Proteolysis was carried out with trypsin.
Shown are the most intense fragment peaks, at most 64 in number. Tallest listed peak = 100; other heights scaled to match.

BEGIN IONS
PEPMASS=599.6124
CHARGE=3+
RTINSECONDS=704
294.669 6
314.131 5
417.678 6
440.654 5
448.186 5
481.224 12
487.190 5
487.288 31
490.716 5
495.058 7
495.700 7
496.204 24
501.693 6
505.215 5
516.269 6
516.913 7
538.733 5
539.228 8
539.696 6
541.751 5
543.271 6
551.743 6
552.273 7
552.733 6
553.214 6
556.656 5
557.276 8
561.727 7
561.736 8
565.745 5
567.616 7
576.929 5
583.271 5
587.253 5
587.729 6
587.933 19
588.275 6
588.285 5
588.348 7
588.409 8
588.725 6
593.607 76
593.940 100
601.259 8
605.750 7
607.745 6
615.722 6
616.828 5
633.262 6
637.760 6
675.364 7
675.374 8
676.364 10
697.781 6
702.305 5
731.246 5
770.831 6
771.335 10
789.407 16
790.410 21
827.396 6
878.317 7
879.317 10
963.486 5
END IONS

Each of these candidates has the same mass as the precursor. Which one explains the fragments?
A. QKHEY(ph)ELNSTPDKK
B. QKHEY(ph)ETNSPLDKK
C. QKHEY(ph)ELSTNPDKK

Candidate A. Matched b and y ions stand at 8 for A, 3 for B and 5 for C.

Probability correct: 0.99
Peak labels: y5^2 (294.669), internal-TPD (314.131), y4 (487.288), b7-H2O^2 (495.700), b7-NH3^2 (496.204), y9^2 (516.269), b8-H2O^2 (552.733), b8-NH3^2 (553.214), b8^2 (561.736), precursor-H2O^3 (593.607), precursor-NH3^3 (593.940), y6 (675.364), y11^2 (702.305), y12^2 (770.831), y12^2 iso1 (771.335), y7 (789.407)